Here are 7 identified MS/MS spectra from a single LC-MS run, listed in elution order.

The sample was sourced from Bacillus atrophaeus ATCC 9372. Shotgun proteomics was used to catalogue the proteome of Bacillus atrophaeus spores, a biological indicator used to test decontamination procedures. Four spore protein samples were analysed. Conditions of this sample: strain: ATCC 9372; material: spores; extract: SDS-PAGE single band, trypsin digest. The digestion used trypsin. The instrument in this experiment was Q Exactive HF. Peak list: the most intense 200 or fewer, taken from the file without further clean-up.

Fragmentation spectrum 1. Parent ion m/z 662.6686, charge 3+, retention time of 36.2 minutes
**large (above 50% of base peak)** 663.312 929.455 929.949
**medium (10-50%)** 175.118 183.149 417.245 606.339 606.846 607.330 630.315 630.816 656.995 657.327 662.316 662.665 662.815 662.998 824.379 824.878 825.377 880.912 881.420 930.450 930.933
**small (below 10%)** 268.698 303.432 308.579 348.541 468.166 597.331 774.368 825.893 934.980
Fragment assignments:
* 175.118 = y1
* 630.315 = y10²⁺
* 630.816 = y10²⁺ isotope
* 656.995 = prec-NH3³⁺
* 657.327 = prec-NH3³⁺ isotope
* 662.665 = prec³⁺
* 662.998 = prec³⁺ isotope
* 824.379 = y14²⁺
* 824.878 = y14²⁺ isotope
* 825.377 = y14²⁺ 2nd isotope
* 880.912 = y15²⁺
* 881.420 = y15²⁺ isotope
* 929.455 = y16²⁺
* 929.949 = y16²⁺ isotope
* 930.450 = y16²⁺ 2nd isotope
Hits: {"KPITASEEELEENNRAR": 0.90}

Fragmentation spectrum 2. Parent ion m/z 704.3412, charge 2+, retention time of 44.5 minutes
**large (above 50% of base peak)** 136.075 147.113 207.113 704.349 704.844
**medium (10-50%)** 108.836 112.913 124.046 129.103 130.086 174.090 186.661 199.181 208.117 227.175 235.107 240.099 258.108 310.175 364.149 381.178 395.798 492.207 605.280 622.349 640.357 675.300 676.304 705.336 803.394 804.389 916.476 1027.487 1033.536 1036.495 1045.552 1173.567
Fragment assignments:
* 129.103 = y1-H2O
* 130.086 = y1-NH3
* 136.075 = immonium Y
* 147.113 = y1
* 207.113 = a2
* 208.117 = a2 isotope
* 235.107 = b2
* 240.099 = int. EQ-H2O
* 258.108 = int. EQ
* 310.175 = y2
* 364.149 = b3
* 492.207 = b4
* 675.300 = y5
* 676.304 = y5 isotope
* 803.394 = y6
* 916.476 = y7
* 1173.567 = y9
Hits: {"AYEQIKSDYYK": 0.99}

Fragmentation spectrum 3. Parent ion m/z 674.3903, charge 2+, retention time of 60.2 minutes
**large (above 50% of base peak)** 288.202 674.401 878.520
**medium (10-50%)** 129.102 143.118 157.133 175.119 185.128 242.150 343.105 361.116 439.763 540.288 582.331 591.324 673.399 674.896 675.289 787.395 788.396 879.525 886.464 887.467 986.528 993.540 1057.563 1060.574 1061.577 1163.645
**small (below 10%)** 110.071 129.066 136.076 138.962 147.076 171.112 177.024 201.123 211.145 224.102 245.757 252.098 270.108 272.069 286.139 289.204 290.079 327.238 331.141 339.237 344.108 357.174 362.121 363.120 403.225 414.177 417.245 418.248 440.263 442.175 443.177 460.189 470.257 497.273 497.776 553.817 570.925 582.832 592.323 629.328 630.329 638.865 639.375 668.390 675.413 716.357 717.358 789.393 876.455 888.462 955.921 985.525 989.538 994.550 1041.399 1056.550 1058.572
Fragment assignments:
* 110.071 = immonium H
* 143.118 = int. LG-CO
* 157.133 = a2
* 171.112 = int. LG
* 175.119 = y1
* 185.128 = b2
* 211.145 = int. PL
* 242.150 = b3
* 286.139 = int. GID
* 288.202 = y2
* 289.204 = y2 isotope
* 339.237 = int. PLK
* 403.225 = y3
* 439.763 = y7²⁺
* 440.263 = y7²⁺ isotope
* 470.257 = b5
* 497.273 = y8²⁺
* 497.776 = y8²⁺ isotope
* 540.288 = y4
* 553.817 = y9²⁺
* 582.331 = y10²⁺
* 582.832 = y10²⁺ isotope
* 591.324 = int. PLKHD
* 592.323 = int. PLKHD isotope
* 638.865 = y11²⁺
* 668.390 = y5
* 878.520 = y7
* 879.525 = y7 isotope
* 993.540 = y8
* 994.550 = y8 isotope
* 1060.574 = b10
* 1061.577 = b10 isotope
* 1163.645 = y10
Hits: {"ALGIDPLKHDIR": 0.99}
Looks chimeric with: EC(cam)AVVASPDEIR (2+), giving b2 290.079, b3 361.116, y3 417.245, y5 629.328, y6 716.357, y7 787.395, y8 886.464, y9 985.525

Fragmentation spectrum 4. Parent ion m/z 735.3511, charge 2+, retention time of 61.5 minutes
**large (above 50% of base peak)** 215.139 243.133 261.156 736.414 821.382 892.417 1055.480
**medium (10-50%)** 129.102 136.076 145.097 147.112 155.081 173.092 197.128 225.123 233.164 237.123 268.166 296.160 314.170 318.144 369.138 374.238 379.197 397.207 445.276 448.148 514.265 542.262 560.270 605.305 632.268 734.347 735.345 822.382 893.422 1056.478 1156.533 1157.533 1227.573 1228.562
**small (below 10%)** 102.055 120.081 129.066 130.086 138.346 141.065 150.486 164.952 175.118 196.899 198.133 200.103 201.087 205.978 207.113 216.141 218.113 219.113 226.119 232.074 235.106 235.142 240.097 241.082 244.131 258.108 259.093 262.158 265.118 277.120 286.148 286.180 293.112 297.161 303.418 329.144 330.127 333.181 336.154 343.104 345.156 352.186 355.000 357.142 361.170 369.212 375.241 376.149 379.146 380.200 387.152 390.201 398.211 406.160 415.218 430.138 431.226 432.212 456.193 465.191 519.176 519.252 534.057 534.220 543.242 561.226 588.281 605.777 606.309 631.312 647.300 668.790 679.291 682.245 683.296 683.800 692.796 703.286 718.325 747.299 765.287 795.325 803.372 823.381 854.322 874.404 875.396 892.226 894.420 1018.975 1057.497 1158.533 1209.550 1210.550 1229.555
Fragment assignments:
* 102.055 = a1
* 129.102 = y1-H2O
* 130.086 = y1-NH3
* 136.076 = immonium Y
* 145.097 = int. AT-CO
* 147.112 = y1
* 155.081 = int. AT-H2O
* 173.092 = int. AT
* 207.113 = int. YA-CO
* 215.139 = a2
* 216.141 = a2 isotope
* 225.123 = b2-H2O
* 232.074 = int. C(cam)A
* 235.106 = int. YA
* 237.123 = int. TY-CO
* 243.133 = b2
* 244.131 = y2-NH3
* 261.156 = y2
* 262.158 = y2 isotope
* 265.118 = int. TY
* 296.160 = b3-H2O
* 297.161 = b3-H2O isotope
* 314.170 = b3
* 318.144 = int. ATY-H2O
* 336.154 = int. ATY
* 345.156 = int. C(cam)AI
* 374.238 = y3
* 375.241 = y3 isotope
* 397.207 = b4-H2O
* 398.211 = b4-H2O isotope
* 415.218 = b4
* 445.276 = y4
* 448.148 = int. ASEC(cam)
* 560.270 = b5-H2O
* 588.281 = y5-NH3
* 605.305 = y5
* 605.777 = y11-NH3²⁺
* 606.309 = y5 isotope
* 631.312 = b6-H2O
* 735.345 = prec²⁺
* 803.372 = y7-H2O
* 821.382 = y7
* 822.382 = y7 isotope
* 823.381 = y7 2nd isotope
* 874.404 = y8-H2O
* 875.396 = y8-NH3
* 892.417 = y8
* 893.422 = y8 isotope
* 894.420 = y8 2nd isotope
* 1055.480 = y9
* 1056.478 = y9 isotope
* 1156.533 = y10
* 1157.533 = y10 isotope
* 1158.533 = y10 2nd isotope
* 1209.550 = b11
* 1210.550 = b11 isotope
* 1227.573 = y11
Hits: {"ELATYASEC(cam)AINK": 0.99}

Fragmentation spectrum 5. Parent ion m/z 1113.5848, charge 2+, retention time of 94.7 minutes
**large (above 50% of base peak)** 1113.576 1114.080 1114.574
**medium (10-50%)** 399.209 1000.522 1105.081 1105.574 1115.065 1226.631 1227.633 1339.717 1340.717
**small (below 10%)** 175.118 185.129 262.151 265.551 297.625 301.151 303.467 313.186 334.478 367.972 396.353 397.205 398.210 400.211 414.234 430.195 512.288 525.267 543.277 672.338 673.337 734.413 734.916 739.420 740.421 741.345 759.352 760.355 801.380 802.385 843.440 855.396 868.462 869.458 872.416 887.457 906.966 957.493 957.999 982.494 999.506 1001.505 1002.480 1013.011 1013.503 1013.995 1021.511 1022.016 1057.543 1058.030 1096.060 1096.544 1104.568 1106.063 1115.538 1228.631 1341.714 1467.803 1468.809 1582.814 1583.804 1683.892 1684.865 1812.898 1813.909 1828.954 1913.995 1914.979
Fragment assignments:
* 175.118 = y1
* 185.129 = b2
* 262.151 = y2
* 301.151 = int. AQT
* 313.186 = b3
* 397.205 = b4-NH3
* 398.210 = b4-NH3 isotope
* 399.209 = y3
* 400.211 = y3 isotope
* 414.234 = b4
* 430.195 = int. AQTE
* 512.288 = y4
* 525.267 = b5-H2O
* 543.277 = b5
* 734.413 = y12²⁺
* 734.916 = y12²⁺ isotope
* 739.420 = y6
* 740.421 = y6 isotope
* 741.345 = b7-H2O
* 759.352 = b7
* 760.355 = b7 isotope
* 801.380 = b14²⁺
* 868.462 = y7
* 869.458 = y7 isotope
* 887.457 = b8
* 906.966 = y15²⁺
* 957.493 = y16²⁺
* 957.999 = y16²⁺ isotope
* 982.494 = y8-NH3
* 999.506 = y8
* 1000.522 = b9
* 1013.011 = y17-NH3²⁺
* 1021.511 = y17²⁺
* 1022.016 = y17²⁺ isotope
* 1104.568 = prec-H2O²⁺
* 1105.081 = prec-NH3²⁺
* 1105.574 = prec-NH3²⁺ isotope
* 1113.576 = prec²⁺
* 1114.080 = prec²⁺ isotope
* 1114.574 = prec²⁺ 2nd isotope
* 1226.631 = y10
* 1227.633 = y10 isotope
* 1228.631 = y10 2nd isotope
* 1339.717 = y11
* 1340.717 = y11 isotope
* 1341.714 = y11 2nd isotope
* 1467.803 = y12
* 1468.809 = y12 isotope
* 1582.814 = y13
* 1583.804 = y13 isotope
* 1683.892 = y14
* 1812.898 = y15
* 1813.909 = y15 isotope
* 1913.995 = y16
Hits: {"IAQTETDKLLNMENLLHSR": 0.99}

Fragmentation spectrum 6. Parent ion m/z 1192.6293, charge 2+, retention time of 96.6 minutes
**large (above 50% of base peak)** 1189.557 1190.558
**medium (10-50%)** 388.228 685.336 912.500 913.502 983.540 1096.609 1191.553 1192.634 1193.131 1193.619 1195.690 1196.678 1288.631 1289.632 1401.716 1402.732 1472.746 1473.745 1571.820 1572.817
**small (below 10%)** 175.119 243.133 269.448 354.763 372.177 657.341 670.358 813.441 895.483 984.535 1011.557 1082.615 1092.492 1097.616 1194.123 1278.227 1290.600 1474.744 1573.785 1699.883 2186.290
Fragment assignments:
* 175.119 = y1
* 243.133 = int. LE
* 372.177 = int. LEE
* 388.228 = y3
* 657.341 = a6
* 685.336 = b6
* 813.441 = b7
* 895.483 = b8-NH3
* 912.500 = b8
* 913.502 = b8 isotope
* 983.540 = b9
* 984.535 = b9 isotope
* 1092.492 = y11
* 1096.609 = b10
* 1097.616 = b10 isotope
* 1189.557 = y12
* 1190.558 = y12 isotope
* 1191.553 = y12 2nd isotope
* 1195.690 = b11
* 1288.631 = y13
* 1289.632 = y13 isotope
* 1401.716 = y14
* 1472.746 = y15
* 1473.745 = y15 isotope
* 1474.744 = y15 2nd isotope
* 1571.820 = y16
* 1572.817 = y16 isotope
* 1699.883 = y17
Hits: {"ALLEEEKVAIVPGSGFGSPDNVR": 0.90}

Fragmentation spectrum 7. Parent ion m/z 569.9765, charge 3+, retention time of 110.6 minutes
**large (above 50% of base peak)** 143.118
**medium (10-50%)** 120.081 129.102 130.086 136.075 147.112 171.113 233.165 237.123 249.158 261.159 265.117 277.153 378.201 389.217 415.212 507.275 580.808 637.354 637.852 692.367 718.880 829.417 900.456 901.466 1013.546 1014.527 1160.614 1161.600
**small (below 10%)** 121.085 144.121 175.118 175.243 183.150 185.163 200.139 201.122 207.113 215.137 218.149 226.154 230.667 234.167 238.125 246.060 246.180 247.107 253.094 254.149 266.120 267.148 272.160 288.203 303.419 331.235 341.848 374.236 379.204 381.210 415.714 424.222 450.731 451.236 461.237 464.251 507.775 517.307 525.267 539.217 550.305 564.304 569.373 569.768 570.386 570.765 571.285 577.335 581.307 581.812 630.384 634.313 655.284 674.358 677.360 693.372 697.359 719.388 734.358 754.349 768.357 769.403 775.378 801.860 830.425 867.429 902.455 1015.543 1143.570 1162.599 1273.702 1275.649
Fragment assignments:
* 120.081 = immonium F
* 121.085 = immonium F isotope
* 129.102 = y1-H2O
* 130.086 = y1-NH3
* 136.075 = immonium Y
* 143.118 = a2
* 144.121 = a2 isotope
* 147.112 = y1
* 171.113 = b2
* 201.122 = int. LS
* 215.137 = int. LT
* 233.165 = int. LF-CO
* 234.167 = int. LF-CO isotope
* 237.123 = int. TY-CO
* 238.125 = int. TY-CO isotope
* 246.180 = y2
* 247.107 = int. TY-H2O
* 249.158 = int. YL-CO
* 253.094 = int. HD
* 254.149 = b3-H2O
* 261.159 = int. LF
* 265.117 = int. TY
* 266.120 = int. TY isotope
* 272.160 = b3
* 277.153 = int. YL
* 378.201 = int. LTY
* 379.204 = int. LTY isotope
* 415.212 = y7²⁺
* 415.714 = y7²⁺ isotope
* 424.222 = int. YLF
* 450.731 = y8²⁺
* 451.236 = y8²⁺ isotope
* 464.251 = y4
* 507.275 = y9²⁺
* 507.775 = y9²⁺ isotope
* 525.267 = int. TYLF
* 564.304 = prec-NH3³⁺
* 577.335 = y5
* 580.808 = y10²⁺
* 581.307 = y10²⁺ isotope
* 581.812 = y10²⁺ 2nd isotope
* 637.354 = y11²⁺
* 637.852 = y11²⁺ isotope
* 674.358 = y6-H2O
* 677.360 = b6-H2O
* 692.367 = y6
* 693.372 = y6 isotope
* 718.880 = y12²⁺
* 719.388 = y12²⁺ isotope
* 769.403 = y13²⁺
* 829.417 = y7
* 830.425 = y7 isotope
* 900.456 = y8
* 901.466 = y8 isotope
* 1013.546 = y9
* 1143.570 = y10-NH3
* 1160.614 = y10
* 1273.702 = y11
Hits: {"GLTYLFIAHDLSMVK": 0.99}